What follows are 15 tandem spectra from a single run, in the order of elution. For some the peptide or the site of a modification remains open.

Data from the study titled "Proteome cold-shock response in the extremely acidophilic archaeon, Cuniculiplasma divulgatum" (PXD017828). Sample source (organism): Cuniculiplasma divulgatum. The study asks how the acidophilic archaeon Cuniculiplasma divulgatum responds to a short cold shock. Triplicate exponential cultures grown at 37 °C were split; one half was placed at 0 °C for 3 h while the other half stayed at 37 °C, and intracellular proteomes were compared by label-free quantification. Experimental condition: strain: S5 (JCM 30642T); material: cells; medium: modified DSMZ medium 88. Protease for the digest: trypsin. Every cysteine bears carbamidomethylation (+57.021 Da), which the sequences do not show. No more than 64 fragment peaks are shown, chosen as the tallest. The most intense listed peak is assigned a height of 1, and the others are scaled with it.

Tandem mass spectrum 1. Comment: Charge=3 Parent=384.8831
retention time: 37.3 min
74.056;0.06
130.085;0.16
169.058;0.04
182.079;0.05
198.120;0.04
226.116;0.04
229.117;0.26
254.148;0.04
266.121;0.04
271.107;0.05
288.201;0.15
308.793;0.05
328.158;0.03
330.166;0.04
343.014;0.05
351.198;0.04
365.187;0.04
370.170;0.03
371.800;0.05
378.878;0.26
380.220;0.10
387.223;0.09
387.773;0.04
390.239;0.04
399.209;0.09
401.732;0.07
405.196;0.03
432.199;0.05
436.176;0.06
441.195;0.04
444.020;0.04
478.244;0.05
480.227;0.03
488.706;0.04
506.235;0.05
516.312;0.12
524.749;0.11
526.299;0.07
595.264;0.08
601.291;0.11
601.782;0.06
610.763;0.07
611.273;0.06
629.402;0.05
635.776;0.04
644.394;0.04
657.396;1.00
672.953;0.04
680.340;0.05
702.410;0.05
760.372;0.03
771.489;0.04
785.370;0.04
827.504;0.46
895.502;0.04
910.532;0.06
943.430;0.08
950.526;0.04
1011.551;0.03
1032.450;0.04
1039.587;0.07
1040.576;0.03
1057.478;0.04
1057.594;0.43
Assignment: EKEHIELVR
Certainty: fairly high, 90%
Chemical formula: C50H85N15O16 | Explained intensity: 9% | Observed mass: 1151.627 Da | Residues whose order the peaks leave open: E1-K2, E3-H4, E6-R9
Ions assigned: precursor-H2O+++ (378.88) | y4 (516.31) | y5 (629.40) | b4-H2O (506.24) | y7 (895.50)

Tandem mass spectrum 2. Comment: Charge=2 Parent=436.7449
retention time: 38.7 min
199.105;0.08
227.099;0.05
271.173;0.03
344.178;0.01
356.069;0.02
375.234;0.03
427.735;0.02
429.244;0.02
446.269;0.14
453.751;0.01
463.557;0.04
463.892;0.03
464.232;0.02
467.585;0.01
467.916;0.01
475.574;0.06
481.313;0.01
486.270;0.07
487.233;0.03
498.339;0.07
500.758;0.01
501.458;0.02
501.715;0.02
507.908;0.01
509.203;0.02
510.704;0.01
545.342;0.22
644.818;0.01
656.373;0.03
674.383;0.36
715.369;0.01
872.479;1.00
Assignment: TPEVASIR
Certainty: high, 99%
Chemical formula: C37H65N11O13 | Explained intensity: 77% | Species: Cuniculiplasma divulgatum | Observed mass: 871.475 Da | Residues whose order the peaks leave open: T1-P2, S6-R8
Ions assigned: precursor (872.48) | y6 (674.38) | y5 (545.34) | y4 (446.27) | b2 (199.11) | y3 (375.23) | y2-NH3 (271.17) | y6-H2O (656.37) | precursor-H2O++ (427.74) | y4-NH3 (429.24)

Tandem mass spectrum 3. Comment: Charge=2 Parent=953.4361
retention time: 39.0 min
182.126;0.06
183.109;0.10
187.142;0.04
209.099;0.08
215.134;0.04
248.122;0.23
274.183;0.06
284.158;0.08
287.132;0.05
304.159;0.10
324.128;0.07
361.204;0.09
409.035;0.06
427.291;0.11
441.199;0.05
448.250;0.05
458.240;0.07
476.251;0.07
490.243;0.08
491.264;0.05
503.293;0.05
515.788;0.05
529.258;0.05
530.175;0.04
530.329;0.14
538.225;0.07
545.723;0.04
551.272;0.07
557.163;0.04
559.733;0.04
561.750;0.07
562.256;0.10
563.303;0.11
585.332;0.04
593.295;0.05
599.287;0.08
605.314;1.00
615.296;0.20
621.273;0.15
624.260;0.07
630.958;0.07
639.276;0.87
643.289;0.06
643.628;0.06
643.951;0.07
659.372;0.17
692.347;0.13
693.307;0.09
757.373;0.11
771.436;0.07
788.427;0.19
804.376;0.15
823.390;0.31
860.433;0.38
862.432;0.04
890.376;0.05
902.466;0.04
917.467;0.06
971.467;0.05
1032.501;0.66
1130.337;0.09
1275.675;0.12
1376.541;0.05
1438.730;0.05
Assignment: TKAEEDSENNEELIER
Certainty: fairly high, 90%
Chemical formula: C76H124N22O35 | Explained intensity: 12% | Species: Cuniculiplasma divulgatum | Observed mass: 1904.858 Da | Residues whose order the peaks leave open: T1-E8, E15-R16
Ions assigned: y6 (788.43) | y5 (659.37) | y4 (530.33) | y2 (304.16) | b3-NH3 (284.16) | b11++ (624.26) | b8 (890.38) | b12 (1376.54) | y2-NH3 (287.13) | y7 (902.47) | b10++ (559.73)

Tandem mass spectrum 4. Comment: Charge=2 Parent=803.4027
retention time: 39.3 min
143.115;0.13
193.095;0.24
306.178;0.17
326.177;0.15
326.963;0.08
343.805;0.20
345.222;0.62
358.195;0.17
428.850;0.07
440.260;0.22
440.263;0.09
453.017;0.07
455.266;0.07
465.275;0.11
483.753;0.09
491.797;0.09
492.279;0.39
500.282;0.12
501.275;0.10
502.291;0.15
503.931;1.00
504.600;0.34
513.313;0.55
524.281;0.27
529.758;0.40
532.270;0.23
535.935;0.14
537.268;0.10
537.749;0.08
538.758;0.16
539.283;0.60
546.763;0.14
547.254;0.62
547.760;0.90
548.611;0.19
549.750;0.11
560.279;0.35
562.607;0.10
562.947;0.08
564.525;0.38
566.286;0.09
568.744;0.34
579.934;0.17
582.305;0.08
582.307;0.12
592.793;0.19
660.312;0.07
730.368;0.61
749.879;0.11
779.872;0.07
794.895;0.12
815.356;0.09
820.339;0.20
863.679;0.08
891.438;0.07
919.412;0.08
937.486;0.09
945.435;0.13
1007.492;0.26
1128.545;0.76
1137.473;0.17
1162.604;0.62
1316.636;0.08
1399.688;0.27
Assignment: ESINPQTNAPNPPAR
Certainty: low, 60%
Competing matches: something else, low, 40%
Observed mass: 1604.791 Da
Ions assigned: y11 (1162.60) | y14-NH3++ (730.37) | y10-H2O++ (524.28) | y3-NH3 (326.18) | precursor-NH3++ (794.90) | y5-NH3 (537.27) | y9 (937.49) | y4 (440.26)

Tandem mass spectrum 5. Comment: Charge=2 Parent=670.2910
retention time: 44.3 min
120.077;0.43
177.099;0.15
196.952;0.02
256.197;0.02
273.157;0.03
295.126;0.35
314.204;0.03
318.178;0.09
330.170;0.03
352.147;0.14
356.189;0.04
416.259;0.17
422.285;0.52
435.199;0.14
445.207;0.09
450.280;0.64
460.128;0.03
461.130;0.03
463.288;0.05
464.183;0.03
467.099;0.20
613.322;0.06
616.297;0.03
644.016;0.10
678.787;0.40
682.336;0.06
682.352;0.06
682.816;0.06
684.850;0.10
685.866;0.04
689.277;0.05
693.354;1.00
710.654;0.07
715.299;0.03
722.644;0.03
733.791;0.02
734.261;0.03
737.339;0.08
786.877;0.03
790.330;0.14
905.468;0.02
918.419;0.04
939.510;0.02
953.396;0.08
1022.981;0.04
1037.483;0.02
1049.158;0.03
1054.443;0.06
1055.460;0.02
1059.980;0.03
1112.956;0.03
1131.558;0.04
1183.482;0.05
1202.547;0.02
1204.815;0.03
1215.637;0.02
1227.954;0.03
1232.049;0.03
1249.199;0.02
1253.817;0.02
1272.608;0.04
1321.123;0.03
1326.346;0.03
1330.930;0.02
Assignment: GVETYYYDDSK
Certainty: fairly high, 90%
Chemical formula: C60H82N12O23 | Explained intensity: 5% | Species: Cuniculiplasma divulgatum | Observed mass: 1338.567 Da | Residues whose order the peaks leave open: G1-V2, Y6-K11
Ions assigned: y6 (790.33) | y7 (953.40) | y8 (1054.44) | y9 (1183.48)

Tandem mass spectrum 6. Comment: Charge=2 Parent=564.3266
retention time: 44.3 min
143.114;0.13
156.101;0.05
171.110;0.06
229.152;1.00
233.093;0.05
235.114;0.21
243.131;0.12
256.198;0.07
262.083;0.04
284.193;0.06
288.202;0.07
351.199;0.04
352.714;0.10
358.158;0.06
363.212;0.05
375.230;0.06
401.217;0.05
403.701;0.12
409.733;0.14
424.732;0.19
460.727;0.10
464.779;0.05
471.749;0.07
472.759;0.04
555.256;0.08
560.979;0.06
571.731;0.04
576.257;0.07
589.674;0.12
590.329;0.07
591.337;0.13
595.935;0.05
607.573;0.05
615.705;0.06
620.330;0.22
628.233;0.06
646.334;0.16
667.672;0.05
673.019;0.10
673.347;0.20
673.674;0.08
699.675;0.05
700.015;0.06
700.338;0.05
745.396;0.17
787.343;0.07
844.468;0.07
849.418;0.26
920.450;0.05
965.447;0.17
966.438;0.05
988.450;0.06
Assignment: IGIVVGGGQTAR
Certainty: fairly high, 90%
Chemical formula: C48H86N16O15 | Explained intensity: 10% | Observed mass: 1126.639 Da | Residues whose order the peaks leave open: I1-G2, G6-R12
Ions assigned: y8 (745.40) | y7 (646.33) | a3 (256.20) | y9 (844.47) | b2 (171.11) | b3 (284.19)

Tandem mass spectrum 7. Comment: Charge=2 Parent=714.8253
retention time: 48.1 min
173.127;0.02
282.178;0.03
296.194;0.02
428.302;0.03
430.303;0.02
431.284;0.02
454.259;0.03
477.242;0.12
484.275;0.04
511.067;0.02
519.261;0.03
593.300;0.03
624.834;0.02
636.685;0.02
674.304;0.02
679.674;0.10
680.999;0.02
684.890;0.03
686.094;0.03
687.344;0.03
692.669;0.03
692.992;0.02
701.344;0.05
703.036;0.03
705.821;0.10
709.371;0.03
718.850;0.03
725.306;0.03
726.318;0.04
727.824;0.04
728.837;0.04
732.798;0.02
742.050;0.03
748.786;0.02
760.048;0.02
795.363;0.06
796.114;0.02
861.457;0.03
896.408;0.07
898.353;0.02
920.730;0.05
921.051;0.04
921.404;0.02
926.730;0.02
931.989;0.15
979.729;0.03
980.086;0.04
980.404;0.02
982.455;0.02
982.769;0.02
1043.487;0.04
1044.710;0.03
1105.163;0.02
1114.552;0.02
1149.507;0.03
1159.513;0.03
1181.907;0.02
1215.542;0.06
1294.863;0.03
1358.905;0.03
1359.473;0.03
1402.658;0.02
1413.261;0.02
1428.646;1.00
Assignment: VNGDFTFEQSER
Certainty: fairly high, 90%
Chemical formula: C61H89N17O23 | Explained intensity: 42% | Species: Cuniculiplasma divulgatum | Observed mass: 1427.636 Da | Residues whose order the peaks leave open: V1-N2, G3-D4, F7-E8, Q9-R12
Ions assigned: precursor (1428.65) | precursor-H2O++ (705.82) | y7 (896.41) | y10 (1215.54) | y6 (795.36) | y8 (1043.49) | y4 (519.26)

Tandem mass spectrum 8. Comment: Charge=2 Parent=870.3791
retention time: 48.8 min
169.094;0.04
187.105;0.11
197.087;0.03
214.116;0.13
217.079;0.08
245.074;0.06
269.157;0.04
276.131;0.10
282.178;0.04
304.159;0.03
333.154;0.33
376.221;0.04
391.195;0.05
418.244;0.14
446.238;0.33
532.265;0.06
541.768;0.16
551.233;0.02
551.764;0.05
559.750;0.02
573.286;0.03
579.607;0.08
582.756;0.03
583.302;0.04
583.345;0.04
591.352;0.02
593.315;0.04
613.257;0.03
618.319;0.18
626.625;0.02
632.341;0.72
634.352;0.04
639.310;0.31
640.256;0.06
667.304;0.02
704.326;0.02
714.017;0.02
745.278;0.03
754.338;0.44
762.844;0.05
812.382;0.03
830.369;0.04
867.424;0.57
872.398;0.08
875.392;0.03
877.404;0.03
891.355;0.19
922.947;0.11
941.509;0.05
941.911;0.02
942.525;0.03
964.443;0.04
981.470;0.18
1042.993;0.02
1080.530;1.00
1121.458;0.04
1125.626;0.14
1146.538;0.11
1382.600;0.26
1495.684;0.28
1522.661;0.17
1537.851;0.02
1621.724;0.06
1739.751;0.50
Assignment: DELSQEAHYYAEER
Certainty: fairly high, 90%
Chemical formula: C74H106N20O29 | Explained intensity: 16% | Species: Cuniculiplasma divulgatum | Observed mass: 1738.744 Da | Residues whose order the peaks leave open: D1-E2, S4-H8, Y10-E12, E13-R14
Ions assigned: precursor (1739.75) | y12 (1495.68) | y11 (1382.60) | a2 (217.08) | b2 (245.07) | y6 (830.37) | y2 (304.16) | y5 (667.30)

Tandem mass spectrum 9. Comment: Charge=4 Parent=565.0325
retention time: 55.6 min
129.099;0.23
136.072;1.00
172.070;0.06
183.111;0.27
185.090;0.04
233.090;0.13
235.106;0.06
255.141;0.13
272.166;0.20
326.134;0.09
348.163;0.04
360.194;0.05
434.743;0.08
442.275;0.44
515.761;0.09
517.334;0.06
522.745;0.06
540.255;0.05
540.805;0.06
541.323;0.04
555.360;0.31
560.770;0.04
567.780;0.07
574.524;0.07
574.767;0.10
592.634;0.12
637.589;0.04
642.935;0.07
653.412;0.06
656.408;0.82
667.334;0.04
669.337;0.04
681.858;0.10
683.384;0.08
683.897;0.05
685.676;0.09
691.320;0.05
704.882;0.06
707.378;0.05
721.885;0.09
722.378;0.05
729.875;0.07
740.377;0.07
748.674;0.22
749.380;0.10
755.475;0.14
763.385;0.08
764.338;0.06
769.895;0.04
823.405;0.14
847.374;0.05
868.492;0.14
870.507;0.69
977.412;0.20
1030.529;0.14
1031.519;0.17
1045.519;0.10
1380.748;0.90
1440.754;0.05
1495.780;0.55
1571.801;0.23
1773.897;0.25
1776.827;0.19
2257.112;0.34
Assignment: FSENELENAELLKDEHAIR
Certainty: low, 60%
Competing matches: something else, low, 40%
Observed mass: 2256.101 Da
Ions assigned: precursor (2257.11) | y7++ (434.74) | y6 (740.38) | b2 (235.11) | y12++ (704.88) | precursor-NH3++++ (560.77)

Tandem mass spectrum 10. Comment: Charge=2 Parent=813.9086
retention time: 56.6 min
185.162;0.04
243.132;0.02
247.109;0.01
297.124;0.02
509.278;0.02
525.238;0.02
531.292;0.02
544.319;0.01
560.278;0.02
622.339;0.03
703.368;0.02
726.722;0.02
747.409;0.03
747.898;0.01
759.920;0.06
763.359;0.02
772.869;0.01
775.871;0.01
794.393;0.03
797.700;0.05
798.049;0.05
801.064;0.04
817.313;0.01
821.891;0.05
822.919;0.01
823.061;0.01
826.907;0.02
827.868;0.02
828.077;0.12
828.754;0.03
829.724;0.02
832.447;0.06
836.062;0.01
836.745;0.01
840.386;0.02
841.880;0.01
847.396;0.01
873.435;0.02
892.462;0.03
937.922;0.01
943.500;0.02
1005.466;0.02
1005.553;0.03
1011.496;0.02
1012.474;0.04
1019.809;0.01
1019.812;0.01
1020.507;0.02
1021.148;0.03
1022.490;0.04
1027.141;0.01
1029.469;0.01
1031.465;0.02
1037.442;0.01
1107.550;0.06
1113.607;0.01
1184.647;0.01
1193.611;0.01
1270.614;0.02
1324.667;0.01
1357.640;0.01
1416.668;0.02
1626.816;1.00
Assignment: VIGSYSFNQDLVER
Certainty: fairly high, 90%
Chemical formula: C72H111N19O24 | Explained intensity: 46% | Species: Cuniculiplasma divulgatum | Observed mass: 1625.803 Da | Residues whose order the peaks leave open: V1-G3, N8-R14
Ions assigned: precursor (1626.82) | y9 (1107.55) | a2 (185.16) | y10 (1270.61) | y8 (1020.51) | y7 (873.44) | y11 (1357.64)

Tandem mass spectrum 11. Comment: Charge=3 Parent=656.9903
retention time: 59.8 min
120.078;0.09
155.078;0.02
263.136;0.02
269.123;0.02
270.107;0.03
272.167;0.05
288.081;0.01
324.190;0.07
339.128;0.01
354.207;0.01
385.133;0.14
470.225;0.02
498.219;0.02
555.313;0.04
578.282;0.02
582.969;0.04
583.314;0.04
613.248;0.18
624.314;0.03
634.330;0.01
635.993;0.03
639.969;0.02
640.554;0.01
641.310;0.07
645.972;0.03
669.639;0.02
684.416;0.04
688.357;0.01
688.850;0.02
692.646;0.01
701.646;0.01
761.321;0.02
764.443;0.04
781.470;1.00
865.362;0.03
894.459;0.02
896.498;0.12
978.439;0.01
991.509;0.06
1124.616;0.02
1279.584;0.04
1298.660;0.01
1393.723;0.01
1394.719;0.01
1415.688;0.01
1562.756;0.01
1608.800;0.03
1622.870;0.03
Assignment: FSKEDEELPYDLENLK
Certainty: low, 60%
Competing matches: something else, low, 40%
Observed mass: 1967.949 Da
Ions assigned: Imm-F (120.08) | y8 (991.51) | b7 (865.36) | y7 (894.46) | b8 (978.44)

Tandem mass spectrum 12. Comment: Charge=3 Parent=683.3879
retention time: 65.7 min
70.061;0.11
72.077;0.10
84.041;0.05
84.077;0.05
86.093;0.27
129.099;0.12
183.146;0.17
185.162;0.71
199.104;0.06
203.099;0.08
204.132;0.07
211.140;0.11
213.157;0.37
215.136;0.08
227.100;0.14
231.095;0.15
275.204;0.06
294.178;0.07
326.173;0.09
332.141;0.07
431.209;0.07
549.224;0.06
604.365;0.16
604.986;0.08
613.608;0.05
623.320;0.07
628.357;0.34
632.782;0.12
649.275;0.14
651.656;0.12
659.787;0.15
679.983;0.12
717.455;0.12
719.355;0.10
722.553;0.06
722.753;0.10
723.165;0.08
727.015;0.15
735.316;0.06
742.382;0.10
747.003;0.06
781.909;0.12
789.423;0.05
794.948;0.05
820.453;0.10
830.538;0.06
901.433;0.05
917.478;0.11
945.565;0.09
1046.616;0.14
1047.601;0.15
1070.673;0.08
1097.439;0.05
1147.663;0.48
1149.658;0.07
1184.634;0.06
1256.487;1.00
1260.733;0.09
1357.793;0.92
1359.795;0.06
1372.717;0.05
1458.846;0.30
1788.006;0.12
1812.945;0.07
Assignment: IVPPSTGIVHQVNLEFLGK
Certainty: fairly high, 90%
Chemical formula: C95H154N24O26 | Explained intensity: 15% | Observed mass: 2047.142 Da | Residues whose order the peaks leave open: I1-V2, P3-V9, Q11-V12, N13-L17, G18-K19
Ions assigned: a2 (185.16) | b2 (213.16) | y9 (1047.60) | y7 (820.45) | y2 (204.13) | y10 (1184.63)

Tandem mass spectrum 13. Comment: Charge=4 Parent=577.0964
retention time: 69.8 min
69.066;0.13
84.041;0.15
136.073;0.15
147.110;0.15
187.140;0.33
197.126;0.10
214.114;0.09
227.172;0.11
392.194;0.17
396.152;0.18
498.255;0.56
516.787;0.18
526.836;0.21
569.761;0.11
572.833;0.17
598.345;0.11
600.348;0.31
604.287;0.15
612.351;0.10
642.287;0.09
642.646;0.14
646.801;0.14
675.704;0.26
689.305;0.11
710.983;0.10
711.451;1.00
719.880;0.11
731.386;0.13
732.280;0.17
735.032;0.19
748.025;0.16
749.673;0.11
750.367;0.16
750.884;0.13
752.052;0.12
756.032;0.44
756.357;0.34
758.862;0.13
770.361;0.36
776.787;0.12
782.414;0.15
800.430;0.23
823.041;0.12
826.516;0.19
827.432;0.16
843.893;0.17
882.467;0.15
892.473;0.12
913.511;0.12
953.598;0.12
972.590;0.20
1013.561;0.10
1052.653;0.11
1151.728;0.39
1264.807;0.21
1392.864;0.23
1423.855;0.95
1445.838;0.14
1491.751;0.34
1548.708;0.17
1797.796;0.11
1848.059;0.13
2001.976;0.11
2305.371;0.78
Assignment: RNLLDTSIQLVVNKPGLVIGR
Certainty: fairly high, 90%
Chemical formula: C102H181N31O29 | Explained intensity: 28% | Species: Cuniculiplasma divulgatum | Observed mass: 2304.356 Da | Residues whose order the peaks leave open: R1-D5, T6-S7, N13-K14, P15-R21
Ions assigned: y7 (711.45) | precursor (2305.37) | y11 (1151.73) | y13 (1392.86) | b7 (800.43) | y12 (1264.81) | y10++ (526.84) | precursor-NH3++++ (572.83) | b7-H2O (782.41) | b8 (913.51) | y9 (953.60) | y10 (1052.65) | b5 (612.35)

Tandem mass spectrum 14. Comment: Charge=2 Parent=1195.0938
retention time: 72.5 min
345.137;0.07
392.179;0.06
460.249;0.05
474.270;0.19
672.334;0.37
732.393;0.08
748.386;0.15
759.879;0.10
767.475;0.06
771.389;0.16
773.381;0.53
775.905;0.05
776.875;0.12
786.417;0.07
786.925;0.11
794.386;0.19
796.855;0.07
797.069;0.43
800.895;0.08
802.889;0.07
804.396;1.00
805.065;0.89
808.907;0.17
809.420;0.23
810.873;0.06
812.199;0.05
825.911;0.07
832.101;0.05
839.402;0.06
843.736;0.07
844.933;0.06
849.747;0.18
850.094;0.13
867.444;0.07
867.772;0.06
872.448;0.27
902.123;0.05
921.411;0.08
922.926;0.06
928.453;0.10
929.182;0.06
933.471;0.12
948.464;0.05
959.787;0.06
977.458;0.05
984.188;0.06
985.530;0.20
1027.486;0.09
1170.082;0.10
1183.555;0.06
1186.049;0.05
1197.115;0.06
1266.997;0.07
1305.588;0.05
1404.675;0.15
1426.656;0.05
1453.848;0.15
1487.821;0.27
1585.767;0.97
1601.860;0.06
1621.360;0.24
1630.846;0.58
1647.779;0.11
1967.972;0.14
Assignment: ADGSIISFEENAAVLVTPDGEVR
Certainty: fairly high, 90%
Chemical formula: C103H165N27O38 | Explained intensity: 15% | Species: Cuniculiplasma divulgatum | Observed mass: 2388.173 Da | Residues whose order the peaks leave open: A1-A13, P18-D19, G20-R23
Ions assigned: y7 (773.38) | y6 (672.33) | y8 (872.45) | y9 (985.53) | b14 (1404.68) | y4 (460.25) | b13 (1305.59)

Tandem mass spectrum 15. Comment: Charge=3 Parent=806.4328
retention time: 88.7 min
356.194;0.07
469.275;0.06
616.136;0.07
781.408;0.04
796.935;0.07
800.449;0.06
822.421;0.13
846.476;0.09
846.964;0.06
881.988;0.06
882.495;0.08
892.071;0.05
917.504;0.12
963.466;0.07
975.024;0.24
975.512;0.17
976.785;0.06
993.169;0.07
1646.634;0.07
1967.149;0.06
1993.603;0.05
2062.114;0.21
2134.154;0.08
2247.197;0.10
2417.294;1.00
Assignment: GINALDAAVATYNVINSLRGWAK
Certainty: fairly high, 90%
Chemical formula: C108H173N31O32 | Explained intensity: 69% | Observed mass: 2416.277 Da | Residues whose order the peaks leave open: G1-I2, N3-A4, A10-K23
Ions assigned: precursor (2417.29) | y18++ (975.02) | y19 (2062.11) | y17++ (917.50) | y21 (2247.20) | y15++ (846.48) | y16++ M+1 (882.50) | y14++ (796.94) | b4 (356.19) | y16++ (881.99) | b5 (469.28) | y7-NH3 (800.45)